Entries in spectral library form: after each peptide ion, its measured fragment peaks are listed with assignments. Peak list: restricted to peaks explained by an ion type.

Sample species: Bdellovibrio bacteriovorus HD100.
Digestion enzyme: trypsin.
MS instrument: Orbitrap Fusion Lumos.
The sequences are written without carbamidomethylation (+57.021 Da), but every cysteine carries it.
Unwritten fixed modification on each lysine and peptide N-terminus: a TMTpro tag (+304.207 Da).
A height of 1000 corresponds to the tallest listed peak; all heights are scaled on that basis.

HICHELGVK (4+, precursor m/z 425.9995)
(221.640,67)[b1(2+)] (305.213,300)[cleaved tag] (327.835,144)[b5(3+)] (358.196,140)[b3(2+)] (442.273,245)[b1]
(451.320,1000)[y1] (491.249,534)[b5(2+)] (547.789,126)[b6(2+)] (550.385,66)[y2] (555.355,151)[b2]
(576.300,104)[b7(2+)] (607.409,173)[y3] (715.389,198)[b3]
Est. probability: 99%

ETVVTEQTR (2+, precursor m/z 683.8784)
(259.140,173)[y2-NH3] (276.167,154)[y2] (305.215,108)[cleaved tag] (359.156,66)[int(TEQ)] (387.199,138)[y3-NH3]
(404.225,769)[y3] (406.264,139)[a1] (434.257,490)[b1] (460.203,60)[int(TEQT)] (533.267,135)[y4]
(535.305,446)[b2] (606.381,136)[a3] (616.364,94)[b3-H2O] (617.290,91)[y5-NH3] (634.313,262)[y5]
(634.374,852)[b3] (674.873,326)[precursor-H2O(2+)] (705.446,64)[a4] (716.356,86)[y6-NH3] (733.380,169)[y6]
(733.448,756)[b4] (816.480,195)[b5-H2O] (832.451,232)[y7] (834.490,338)[b5] (915.496,60)[y8-H2O]
(933.499,1000)[y8] (935.540,56)[a6] (945.523,122)[b6-H2O] (963.532,498)[b6] (1091.588,140)[b7]
Est. probability: 99%